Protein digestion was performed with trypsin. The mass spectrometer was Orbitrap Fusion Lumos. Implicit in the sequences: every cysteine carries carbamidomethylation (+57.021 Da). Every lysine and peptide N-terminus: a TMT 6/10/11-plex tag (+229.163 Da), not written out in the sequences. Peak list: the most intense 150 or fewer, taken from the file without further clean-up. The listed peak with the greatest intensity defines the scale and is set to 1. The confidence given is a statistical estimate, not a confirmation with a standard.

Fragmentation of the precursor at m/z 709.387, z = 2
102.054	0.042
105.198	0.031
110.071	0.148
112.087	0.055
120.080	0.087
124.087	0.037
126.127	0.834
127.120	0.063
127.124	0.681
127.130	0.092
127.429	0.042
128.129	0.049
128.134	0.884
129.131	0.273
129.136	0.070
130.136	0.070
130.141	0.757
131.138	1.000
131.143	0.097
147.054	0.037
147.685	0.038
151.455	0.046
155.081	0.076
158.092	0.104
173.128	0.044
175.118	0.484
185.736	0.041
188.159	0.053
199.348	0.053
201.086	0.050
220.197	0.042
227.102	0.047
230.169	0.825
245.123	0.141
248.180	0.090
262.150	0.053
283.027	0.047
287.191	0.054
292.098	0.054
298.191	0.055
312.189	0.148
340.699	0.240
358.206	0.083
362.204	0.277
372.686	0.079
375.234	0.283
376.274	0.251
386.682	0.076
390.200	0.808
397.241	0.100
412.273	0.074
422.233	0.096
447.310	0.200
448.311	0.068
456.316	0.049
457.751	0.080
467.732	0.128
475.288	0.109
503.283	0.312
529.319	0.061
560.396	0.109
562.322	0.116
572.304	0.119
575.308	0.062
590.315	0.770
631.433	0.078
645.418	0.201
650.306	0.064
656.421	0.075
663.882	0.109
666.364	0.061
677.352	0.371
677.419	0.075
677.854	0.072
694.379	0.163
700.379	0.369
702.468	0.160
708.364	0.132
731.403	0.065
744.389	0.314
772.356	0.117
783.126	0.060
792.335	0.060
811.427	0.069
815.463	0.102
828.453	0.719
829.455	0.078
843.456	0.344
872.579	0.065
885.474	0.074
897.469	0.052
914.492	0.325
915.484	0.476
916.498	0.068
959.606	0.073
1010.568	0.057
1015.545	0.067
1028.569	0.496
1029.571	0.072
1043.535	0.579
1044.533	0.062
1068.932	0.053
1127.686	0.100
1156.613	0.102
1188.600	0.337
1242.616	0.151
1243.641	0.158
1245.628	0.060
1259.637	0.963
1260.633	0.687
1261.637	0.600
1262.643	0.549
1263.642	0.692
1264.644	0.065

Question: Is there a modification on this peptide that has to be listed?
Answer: None.

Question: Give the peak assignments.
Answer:
y1 +R	175.118
y2 +S	262.150
y3 +L	375.234
y5 +AE	575.308
y7 +GV	731.403
y8 +P	828.453
y9 +S	915.484
y10 +L	1028.569
b1 +C	390.200
b2 +L	503.283
b3 +S	590.315
b5 +PG	744.389
b6 +V	843.456
b7 +A	914.492
b8 +E	1043.535
b9 +L	1156.613
b10 +S	1243.641
y1-NH3	158.092
y2-NH3	245.123
y3-NH3	358.206
y8-NH3	811.427
y9-H2O	897.469
y10-H2O	1010.568
b3-H2O	572.304
a1	362.204
a2	475.288
a3	562.322
a6	815.463
a8	1015.545
precursor-H2O++	700.379
int(PG)	155.081
int(AE)	201.086
imm. E	102.054
imm. R-NH3	112.087
intact tag	230.169
tag reporter	126.127
tag reporter	127.120
tag reporter	127.124
tag reporter	127.130
tag reporter	128.129
tag reporter	128.134
tag reporter	129.131
tag reporter	129.136
tag reporter	130.136
tag reporter	130.141
tag reporter	131.138
tag reporter	131.143
y8 isotope	829.455
y10 isotope	1029.571
b8 isotope	1044.533

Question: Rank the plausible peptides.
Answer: CLSPGVAELSR [0.99]

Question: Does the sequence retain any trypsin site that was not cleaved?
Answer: No.